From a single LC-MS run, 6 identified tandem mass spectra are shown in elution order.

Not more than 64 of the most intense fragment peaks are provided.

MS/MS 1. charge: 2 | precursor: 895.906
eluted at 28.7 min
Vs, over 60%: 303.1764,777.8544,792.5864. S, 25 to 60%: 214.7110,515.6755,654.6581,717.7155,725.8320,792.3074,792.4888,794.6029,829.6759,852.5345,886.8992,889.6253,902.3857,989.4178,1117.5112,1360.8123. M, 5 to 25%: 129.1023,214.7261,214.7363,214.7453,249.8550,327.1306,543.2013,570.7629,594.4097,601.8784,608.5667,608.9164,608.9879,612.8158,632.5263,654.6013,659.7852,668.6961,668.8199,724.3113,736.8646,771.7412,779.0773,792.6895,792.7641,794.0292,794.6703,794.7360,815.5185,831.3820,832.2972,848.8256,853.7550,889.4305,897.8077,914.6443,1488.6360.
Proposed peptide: ESQESLKSPEEEDQR, high, 90%
Explained intensity: 23%
Protein match: Nestin (Nes, Q6P5H2)
Annotated peaks: 303.1764 y2; 327.1306 b3-H2O; 543.2013 b5-H2O; 831.3820 y14++; 886.8992 precursor-H2O++; 889.4305 b8; 902.3857 y7; 989.4178 y8; 1117.5112 y9; 1488.6360 b13

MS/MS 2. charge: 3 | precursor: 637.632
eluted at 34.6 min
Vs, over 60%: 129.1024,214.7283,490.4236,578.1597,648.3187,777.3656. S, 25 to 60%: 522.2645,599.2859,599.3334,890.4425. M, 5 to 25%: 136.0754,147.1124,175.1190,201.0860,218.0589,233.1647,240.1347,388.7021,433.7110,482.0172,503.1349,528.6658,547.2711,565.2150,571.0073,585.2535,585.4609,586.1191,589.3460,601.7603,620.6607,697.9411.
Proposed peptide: KKM[Oxidation]EDGVGC[Carbamidomethyl]LETAEEAK, high, 90%
Explained intensity: 33%
Protein match: Myosin-9 (Myh9, Q8VDD5)
Annotated peaks: 129.1024 b2++; 147.1124 y1; 547.2711 y5; 648.3187 y6; 777.3656 y7; 890.4425 y8

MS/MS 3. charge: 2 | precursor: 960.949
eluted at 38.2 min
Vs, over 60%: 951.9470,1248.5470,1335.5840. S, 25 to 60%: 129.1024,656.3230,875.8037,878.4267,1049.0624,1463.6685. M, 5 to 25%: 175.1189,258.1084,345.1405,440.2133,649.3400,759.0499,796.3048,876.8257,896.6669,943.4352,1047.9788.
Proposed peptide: QESLKSPEEEDQQAFR, high, 90%
Explained intensity: 65%
Protein match: Nestin (Nes, Q6P5H2)
Annotated peaks: 175.1189 y1; 258.1084 b2; 345.1405 b3; 440.2133 b4-H2O; 649.3400 y5; 656.3230 b6-NH3; 951.9470 precursor-H2O++; 1248.5470 y10; 1335.5840 y11; 1463.6685 y12

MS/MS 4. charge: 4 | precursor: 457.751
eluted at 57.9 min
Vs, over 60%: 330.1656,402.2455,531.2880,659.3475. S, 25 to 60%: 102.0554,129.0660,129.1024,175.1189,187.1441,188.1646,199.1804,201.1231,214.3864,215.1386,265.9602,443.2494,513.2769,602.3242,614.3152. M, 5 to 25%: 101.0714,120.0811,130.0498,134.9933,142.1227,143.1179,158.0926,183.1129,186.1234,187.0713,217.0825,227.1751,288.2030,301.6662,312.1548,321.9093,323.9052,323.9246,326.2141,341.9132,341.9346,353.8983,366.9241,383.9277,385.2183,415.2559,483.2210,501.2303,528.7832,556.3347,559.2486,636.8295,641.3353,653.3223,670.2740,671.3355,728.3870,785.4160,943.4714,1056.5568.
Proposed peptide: ITDIIGKEEGLGAENLR, very high, 99%
Explained intensity: 65%
Protein match: Acetyl-CoA carboxylase 1 (Acaca, Q5SWU9)
Annotated peaks: 101.0714 int GA-CO; 102.0554 imm(E); 129.0660 int GA; 158.0926 y1-NH3; 175.1189 y1; 186.1234 int GK; 187.0713 int EG; 187.1441 a2; 199.1804 int II-CO; 215.1386 b2; 217.0825 int TD; 227.1751 int II; 288.2030 y2; 301.6662 y5++; 312.1548 b3-H2O; 330.1656 b3; 385.2183 y3-NH3; 402.2455 y3; 415.2559 a4; 443.2494 b4; 513.2769 y4-H2O; 528.7832 b10++; 531.2880 y4; 556.3347 b5; 602.3242 y5; 636.8295 y12++; 641.3353 y6-H2O; 659.3475 y6; 1056.5568 b10

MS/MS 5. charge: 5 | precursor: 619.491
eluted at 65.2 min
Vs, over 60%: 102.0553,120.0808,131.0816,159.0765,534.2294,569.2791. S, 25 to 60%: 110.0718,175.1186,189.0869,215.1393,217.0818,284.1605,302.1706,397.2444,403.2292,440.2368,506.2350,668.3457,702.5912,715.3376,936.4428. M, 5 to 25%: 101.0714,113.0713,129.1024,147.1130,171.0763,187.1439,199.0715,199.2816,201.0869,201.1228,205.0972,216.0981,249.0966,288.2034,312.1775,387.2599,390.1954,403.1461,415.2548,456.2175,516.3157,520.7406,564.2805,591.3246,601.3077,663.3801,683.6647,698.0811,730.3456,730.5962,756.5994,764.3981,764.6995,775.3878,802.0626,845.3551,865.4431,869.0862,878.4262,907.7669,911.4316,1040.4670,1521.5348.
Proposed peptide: ASESDAEIKDM[Oxidation]KETIFELEDQVEQHR, high, 90%
Explained intensity: 40%
Protein match: Cytospin-B (Specc1, Q5SXY1)
Annotated peaks: 101.0714 imm(Q); 102.0553 imm(E); 110.0718 imm(H); 120.0808 imm(F); 131.0816 a2; 159.0765 b2; 175.1186 y1; 312.1775 y2; 390.1954 y6-NH3++; 403.1461 int ESDA; 440.2368 y3; 456.2175 y7++; 520.7406 y8++; 569.2791 y4; 668.3457 y5; 715.3376 y11++; 802.0626 y19+++; 911.4316 y7; 1040.4670 y8

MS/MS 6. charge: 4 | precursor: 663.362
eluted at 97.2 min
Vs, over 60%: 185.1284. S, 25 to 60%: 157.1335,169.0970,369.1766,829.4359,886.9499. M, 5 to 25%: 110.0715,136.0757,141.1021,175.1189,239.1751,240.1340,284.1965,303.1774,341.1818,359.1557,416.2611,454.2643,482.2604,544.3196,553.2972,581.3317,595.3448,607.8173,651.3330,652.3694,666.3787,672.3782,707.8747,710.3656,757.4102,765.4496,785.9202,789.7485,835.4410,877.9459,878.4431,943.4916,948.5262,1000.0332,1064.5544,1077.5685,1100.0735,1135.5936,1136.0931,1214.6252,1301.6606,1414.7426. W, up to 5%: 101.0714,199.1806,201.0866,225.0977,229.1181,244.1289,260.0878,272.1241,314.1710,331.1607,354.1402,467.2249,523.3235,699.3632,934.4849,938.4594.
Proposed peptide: ALVPAAELLDSGVISHELYQQLQR, very high, 99%
Explained intensity: 93%
Protein match: Plectin (Plec, Q9QXS1)
Annotated peaks: 101.0714 imm(Q); 110.0715 imm(H); 136.0757 imm(Y); 141.1021 int PA-CO; 157.1335 a2; 169.0970 int PA; 175.1189 y1; 185.1284 b2; 201.0866 int AE; 225.0977 int SH; 229.1181 int LD; 240.1340 int PAA; 244.1289 int SGV; 260.0878 int DSG; 272.1241 int AAE; 284.1965 b3; 303.1774 y2; 314.1710 int AEL; 354.1402 int SHE; 359.1557 int DSGV; 369.1766 int PAAE; 416.2611 y3; 467.2249 int ISHE; 482.2604 int PAAEL; 523.3235 b6; 544.3196 y4; 553.2972 y14+++; 595.3448 int PAAELL; 607.8173 y9++; 651.3330 y10++; 652.3694 b7; 672.3782 y5; 699.3632 y11-NH3++; 707.8747 y11++; 757.4102 y12++; 765.4496 b8; 785.9202 y13++; 789.7485 y21+++; 829.4359 y14++; 835.4410 y6; 877.9459 y15-H2O++; 878.4431 y15-NH3++; 886.9499 y15++; 934.4849 y16-H2O++; 943.4916 y16++; 948.5262 y7; 1000.0332 y17++; 1064.5544 y18++; 1077.5685 y8; 1100.0735 y19++; 1135.5936 y20++; 1136.0931 y20++ iso1; 1214.6252 y9; 1301.6606 y10; 1414.7426 y11

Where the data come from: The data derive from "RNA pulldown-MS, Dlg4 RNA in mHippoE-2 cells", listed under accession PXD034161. Source organism: Mus musculus. Sample details: strain: mHippoE-2; material: hippocampal cell line lysate; extract: RNA pulldown, streptavidin-agarose, biotin elution. The sample was digested using trypsin. MS instrument: Q Exactive HF.